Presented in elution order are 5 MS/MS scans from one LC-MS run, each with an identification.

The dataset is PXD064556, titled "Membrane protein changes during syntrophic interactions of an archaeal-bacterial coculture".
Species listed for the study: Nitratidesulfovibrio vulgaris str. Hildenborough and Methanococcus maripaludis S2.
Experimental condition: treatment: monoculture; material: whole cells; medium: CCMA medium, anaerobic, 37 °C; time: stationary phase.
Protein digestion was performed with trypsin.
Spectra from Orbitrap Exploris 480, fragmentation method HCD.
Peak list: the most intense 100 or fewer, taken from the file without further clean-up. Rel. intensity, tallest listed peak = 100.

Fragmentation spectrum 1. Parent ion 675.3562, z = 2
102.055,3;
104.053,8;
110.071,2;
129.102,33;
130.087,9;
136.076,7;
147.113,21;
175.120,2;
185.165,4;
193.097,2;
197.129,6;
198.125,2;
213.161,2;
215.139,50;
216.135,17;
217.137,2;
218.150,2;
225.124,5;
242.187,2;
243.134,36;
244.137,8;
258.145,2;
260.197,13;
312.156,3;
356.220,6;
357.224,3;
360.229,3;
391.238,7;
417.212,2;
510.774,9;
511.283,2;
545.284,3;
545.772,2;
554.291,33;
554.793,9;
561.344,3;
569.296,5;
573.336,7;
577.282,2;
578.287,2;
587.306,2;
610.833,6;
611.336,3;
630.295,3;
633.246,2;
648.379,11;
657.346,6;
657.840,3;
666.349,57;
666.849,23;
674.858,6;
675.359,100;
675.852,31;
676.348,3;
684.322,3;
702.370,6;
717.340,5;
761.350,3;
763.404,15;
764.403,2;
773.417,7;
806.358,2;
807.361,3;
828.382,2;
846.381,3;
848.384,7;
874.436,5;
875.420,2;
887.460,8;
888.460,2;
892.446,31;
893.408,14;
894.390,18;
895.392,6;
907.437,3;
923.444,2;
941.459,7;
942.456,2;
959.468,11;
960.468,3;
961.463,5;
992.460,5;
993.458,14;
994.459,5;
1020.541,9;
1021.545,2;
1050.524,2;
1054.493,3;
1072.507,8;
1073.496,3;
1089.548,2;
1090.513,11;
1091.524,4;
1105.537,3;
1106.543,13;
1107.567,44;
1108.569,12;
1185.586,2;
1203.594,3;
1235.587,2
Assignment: EISKEDSGLMIK (prob. 99%)
PTMs: none | Monoisotopic mass: 1348.6908 Da | Share of listed intensity explained: 72% | Bond coverage: 11 of 11 | From protein: Ribosomal RNA large subunit methyltransferase E (rlmE, Q6LZL8) | Position in protein: 237-248
What each peak is: 147.113 -> y1+ +K, 260.197 -> y2+ +I, 391.238 -> y3+ +M, 561.344 -> y5+ +GL, 648.379 -> y6+ +S, 763.404 -> y7+ +D, 892.446 -> y8+ +E, 1020.541 -> y9+ +K, 510.774 -> y9++, 1107.567 -> y10+ +S, 554.291 -> y10++, 610.833 -> y11++ +I, 243.134 -> b2+ +EI, 587.306 -> b5+ +SKE, 846.381 -> b8+ +DSG, 959.468 -> b9+ +L, 1090.513 -> b10+ +M, 1203.594 -> b11+ +I, 129.102 -> y1-H2O+, 130.087 -> y1-NH3+, 242.187 -> y2-H2O+, 874.436 -> y8-H2O+, 875.420 -> y8-NH3+, 545.284 -> y10-H2O++, 545.772 -> y10-NH3++, 225.124 -> b2-H2O+, 312.156 -> b3-H2O+, 569.296 -> b5-H2O+, 684.322 -> b6-H2O+, 828.382 -> b8-H2O+, 941.459 -> b9-H2O+, 1072.507 -> b10-H2O+, 1185.586 -> b11-H2O+, 102.055 -> a1+, 215.139 -> a2+, 666.349 -> p-H2O++, 675.359 -> p++, 198.125 -> internal SK-H2O, 216.135 -> internal SK, 258.145 -> internal KE, 104.053 -> imm(M), 217.137 -> internal SK M+1, 244.137 -> b2+ M+1, 554.793 -> y10++ M+1, 611.336 -> y11++ M+1, 666.849 -> p-H2O++ M+1, 764.403 -> y7+ M+1, 942.456 -> b9-H2O+ M+1, 960.468 -> b9+ M+1, 1021.545 -> y9+ M+1, 1091.524 -> b10+ M+1, 1108.569 -> y10+ M+1
Further peaks fit a co-eluting peptide: IEIVSNDSDVEK/2 at m/z 674.34, with 356.220 -> b3+, 577.282 -> y5+, 806.358 -> y7+, 992.460 -> y9+, 1105.537 -> y10+

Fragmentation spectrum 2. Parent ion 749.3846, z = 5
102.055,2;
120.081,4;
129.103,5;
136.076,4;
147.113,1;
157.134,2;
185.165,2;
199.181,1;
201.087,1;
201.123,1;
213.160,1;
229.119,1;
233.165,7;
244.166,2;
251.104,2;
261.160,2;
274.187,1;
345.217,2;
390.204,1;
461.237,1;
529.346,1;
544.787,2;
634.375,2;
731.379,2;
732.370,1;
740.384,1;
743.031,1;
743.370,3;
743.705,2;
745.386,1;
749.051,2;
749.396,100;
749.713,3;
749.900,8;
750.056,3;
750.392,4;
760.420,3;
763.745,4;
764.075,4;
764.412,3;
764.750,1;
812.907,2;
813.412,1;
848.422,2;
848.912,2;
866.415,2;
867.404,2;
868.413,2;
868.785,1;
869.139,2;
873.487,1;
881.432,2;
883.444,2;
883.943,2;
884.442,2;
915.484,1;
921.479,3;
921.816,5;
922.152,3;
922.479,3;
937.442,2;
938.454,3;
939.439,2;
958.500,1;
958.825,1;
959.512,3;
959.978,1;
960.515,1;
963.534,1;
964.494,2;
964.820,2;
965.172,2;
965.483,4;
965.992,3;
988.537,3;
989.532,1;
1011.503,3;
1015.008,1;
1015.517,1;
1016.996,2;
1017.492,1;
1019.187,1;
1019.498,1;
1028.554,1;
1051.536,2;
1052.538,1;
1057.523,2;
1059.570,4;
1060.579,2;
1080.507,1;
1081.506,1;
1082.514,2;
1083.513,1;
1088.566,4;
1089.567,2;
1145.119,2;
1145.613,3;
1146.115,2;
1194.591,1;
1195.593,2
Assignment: FIEAIDYEGTSLDPHEVFFNKADGKNYILAGIR (prob. 90%)
PTMs: none | Monoisotopic mass: 3741.8679 Da | Share of listed intensity explained: 21% | Bond coverage: 10 of 32 | From protein: Global nitrogen regulator NrpR (nrpR, Q6LZL7) | Position in protein: 421-453
What each peak is: 529.346 -> y5+, 963.534 -> y17++, 731.379 -> y19+++ +HE, 1145.119 -> y20++ +P, 763.745 -> y20+++, 868.785 -> y23+++ +SLD, 921.479 -> y25+++ +GT, 964.494 -> y26+++ +E, 261.160 -> b2+ +FI, 390.204 -> b3+ +E, 461.237 -> b4+ +A, 233.165 -> a2+, 102.055 -> imm(E), 120.081 -> imm(F), 136.076 -> imm(Y), 764.075 -> y20+++ M+1, 764.412 -> y20+++ M+2, 764.750 -> y20+++ M+3, 921.816 -> y25+++ M+1, 922.152 -> y25+++ M+2, 922.479 -> y25+++ M+3, 964.820 -> y26+++ M+1, 1145.613 -> y20++ M+1, 1146.115 -> y20++ M+2

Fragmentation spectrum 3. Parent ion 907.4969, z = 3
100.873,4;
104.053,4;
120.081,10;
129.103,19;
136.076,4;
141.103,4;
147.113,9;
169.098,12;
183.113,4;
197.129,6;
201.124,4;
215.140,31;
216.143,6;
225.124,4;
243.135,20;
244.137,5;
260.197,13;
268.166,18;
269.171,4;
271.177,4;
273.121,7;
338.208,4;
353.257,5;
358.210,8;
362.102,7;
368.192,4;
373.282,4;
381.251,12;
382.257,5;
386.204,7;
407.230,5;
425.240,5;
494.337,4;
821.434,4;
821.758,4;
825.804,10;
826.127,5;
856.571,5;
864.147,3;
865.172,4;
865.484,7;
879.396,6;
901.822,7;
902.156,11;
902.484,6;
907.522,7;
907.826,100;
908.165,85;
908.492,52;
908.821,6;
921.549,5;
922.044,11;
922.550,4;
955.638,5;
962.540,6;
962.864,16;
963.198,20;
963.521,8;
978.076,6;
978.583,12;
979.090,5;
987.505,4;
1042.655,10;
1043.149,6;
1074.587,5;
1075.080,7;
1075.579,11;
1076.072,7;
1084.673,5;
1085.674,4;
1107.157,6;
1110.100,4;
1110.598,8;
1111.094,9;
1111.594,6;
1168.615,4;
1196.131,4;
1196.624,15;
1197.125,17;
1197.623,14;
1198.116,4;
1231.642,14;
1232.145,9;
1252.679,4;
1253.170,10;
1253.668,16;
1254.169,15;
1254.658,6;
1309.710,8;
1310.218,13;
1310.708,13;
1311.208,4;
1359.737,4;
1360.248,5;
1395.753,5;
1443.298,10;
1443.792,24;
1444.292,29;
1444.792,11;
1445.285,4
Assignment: MDDFEKIINSLSDKEVILRVDLK (prob. 99%)
PTMs: none | Monoisotopic mass: 2719.4466 Da | Share of listed intensity explained: 13% | Bond coverage: 8 of 22 | From protein: Uncharacterized protein (MMP0373, Q6M098) | Position in protein: 1-23
What each peak is: 147.113 -> y1+ +K, 260.197 -> y2+ +L, 856.571 -> y7+, 955.638 -> y8+ +V, 1084.673 -> y9+ +E, 921.549 -> y16++, 978.076 -> y17++ +I, 362.102 -> b3+ +MDD, 879.396 -> b7+, 129.103 -> y1-H2O+, 901.822 -> p-NH3+++, 104.053 -> imm(M), 120.081 -> imm(F), 902.156 -> p-NH3+++ M+1, 902.484 -> p-NH3+++ M+2, 978.583 -> y17++ M+1, 979.090 -> y17++ M+2, 1085.674 -> y9+ M+1

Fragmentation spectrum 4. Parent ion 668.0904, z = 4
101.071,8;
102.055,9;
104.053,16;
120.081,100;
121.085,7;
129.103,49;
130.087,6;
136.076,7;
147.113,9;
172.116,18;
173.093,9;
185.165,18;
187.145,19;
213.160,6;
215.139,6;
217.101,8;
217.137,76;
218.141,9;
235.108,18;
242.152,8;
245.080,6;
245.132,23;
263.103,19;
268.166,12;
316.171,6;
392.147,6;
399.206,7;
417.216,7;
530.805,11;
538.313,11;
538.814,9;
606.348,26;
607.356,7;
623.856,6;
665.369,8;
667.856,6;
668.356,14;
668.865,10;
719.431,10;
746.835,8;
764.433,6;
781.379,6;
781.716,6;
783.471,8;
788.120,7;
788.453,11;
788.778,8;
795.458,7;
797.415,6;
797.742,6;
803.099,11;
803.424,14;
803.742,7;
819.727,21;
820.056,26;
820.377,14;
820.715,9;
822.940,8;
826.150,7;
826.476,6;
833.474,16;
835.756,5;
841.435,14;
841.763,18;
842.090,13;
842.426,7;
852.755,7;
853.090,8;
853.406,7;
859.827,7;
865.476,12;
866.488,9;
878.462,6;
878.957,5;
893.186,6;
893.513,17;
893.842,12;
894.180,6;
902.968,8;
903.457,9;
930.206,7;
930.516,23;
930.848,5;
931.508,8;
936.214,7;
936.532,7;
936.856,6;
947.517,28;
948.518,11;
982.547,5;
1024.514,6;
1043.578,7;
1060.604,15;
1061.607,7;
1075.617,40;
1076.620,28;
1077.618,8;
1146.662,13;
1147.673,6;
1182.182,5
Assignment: FDEENGFKLDVESVLNNITEKTK (prob. 99%)
PTMs: none | Monoisotopic mass: 2668.3232 Da | Share of listed intensity explained: 35% | Bond coverage: 10 of 22 | From protein: Histidinol-phosphate aminotransferase (hisC, P61003) | Position in protein: 141-163
What each peak is: 147.113 -> y1+ +K, 606.348 -> y5+, 719.431 -> y6+ +I, 833.474 -> y7+ +N, 947.517 -> y8+ +N, 1060.604 -> y9+ +L, 530.805 -> y9++, 623.856 -> y11++ +SV, 841.435 -> y22+++, 263.103 -> b2+ +FD, 392.147 -> b3+ +E, 129.103 -> y1-H2O+, 130.087 -> y1-NH3+, 1043.578 -> y9-NH3+, 746.835 -> b13-H2O++, 853.406 -> b15-NH3++, 235.108 -> a2+, 102.055 -> imm(E), 120.081 -> imm(F), 121.085 -> imm(F) M+1, 607.356 -> y5+ M+1, 841.763 -> y22+++ M+1, 842.090 -> y22+++ M+2, 842.426 -> y22+++ M+3, 948.518 -> y8+ M+1, 1061.607 -> y9+ M+1
Further peaks fit a co-eluting peptide: MIATIQTTLGTIKIELFADKAPITVENFKK/5 at m/z 667.78, with 245.132 -> b2+, 316.171 -> b3+, 417.216 -> b4+, 665.369 -> y5+, 764.433 -> y6+, 865.476 -> y7+, 1075.617 -> y9+, 1146.662 -> y10+

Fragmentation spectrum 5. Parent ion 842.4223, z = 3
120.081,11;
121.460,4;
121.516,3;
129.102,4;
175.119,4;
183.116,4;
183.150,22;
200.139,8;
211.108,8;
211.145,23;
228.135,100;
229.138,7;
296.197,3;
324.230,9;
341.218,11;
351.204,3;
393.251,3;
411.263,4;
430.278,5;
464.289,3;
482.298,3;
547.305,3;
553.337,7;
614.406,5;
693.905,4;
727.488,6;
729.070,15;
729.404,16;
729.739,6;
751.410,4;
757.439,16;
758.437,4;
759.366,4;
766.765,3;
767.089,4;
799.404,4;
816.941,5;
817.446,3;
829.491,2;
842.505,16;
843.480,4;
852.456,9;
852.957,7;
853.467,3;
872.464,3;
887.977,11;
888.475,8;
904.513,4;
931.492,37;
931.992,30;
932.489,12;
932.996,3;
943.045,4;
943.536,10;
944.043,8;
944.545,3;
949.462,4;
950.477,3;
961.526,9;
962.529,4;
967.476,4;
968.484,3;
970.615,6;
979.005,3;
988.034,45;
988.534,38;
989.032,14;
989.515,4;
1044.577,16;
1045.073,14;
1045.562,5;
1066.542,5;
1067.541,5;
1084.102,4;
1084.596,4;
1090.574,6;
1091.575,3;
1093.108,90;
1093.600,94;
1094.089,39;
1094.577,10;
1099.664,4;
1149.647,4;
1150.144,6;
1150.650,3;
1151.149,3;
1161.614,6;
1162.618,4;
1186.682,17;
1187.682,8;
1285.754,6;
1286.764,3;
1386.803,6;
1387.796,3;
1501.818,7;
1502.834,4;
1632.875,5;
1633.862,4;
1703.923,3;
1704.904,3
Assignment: M(ox)ELNGVVIEDTFAEGFPIWVSR (prob. 90%)
PTMs: oxidation on M1 | Monoisotopic mass: 2524.2308 Da | Share of listed intensity explained: 9% | Bond coverage: 9 of 21 | From protein: Formylmethanofuran--tetrahydromethanopterin formyltransferase (ftr, Q6LWU5) | Position in protein: 1-22
What each peak is: 175.119 -> y1+ +R, 547.305 -> y4+ +WVS, 757.439 -> y6+ +PI, 904.513 -> y7+ +F, 961.526 -> y8+ +G, 1090.574 -> y9+ +E, 1161.614 -> y10+ +A, 759.366 -> b7+, 872.464 -> b8+ +I, 943.536 -> y8-H2O+, 120.081 -> imm(F), 758.437 -> y6+ M+1, 944.545 -> y8-H2O+ M+1, 962.529 -> y8+ M+1, 1091.575 -> y9+ M+1, 1162.618 -> y10+ M+1
Further peaks fit a co-eluting peptide: LNIPIISAAMDTVSEKDLAIALAR/3 at m/z 842.47, with 228.135 -> b2+, 341.218 -> b3+, 430.278 -> y4+, 614.406 -> y6+, 727.488 -> y7+, 970.615 -> y9+, 1186.682 -> y11+, 1285.754 -> y12+, 1386.803 -> y13+, 1632.875 -> y15+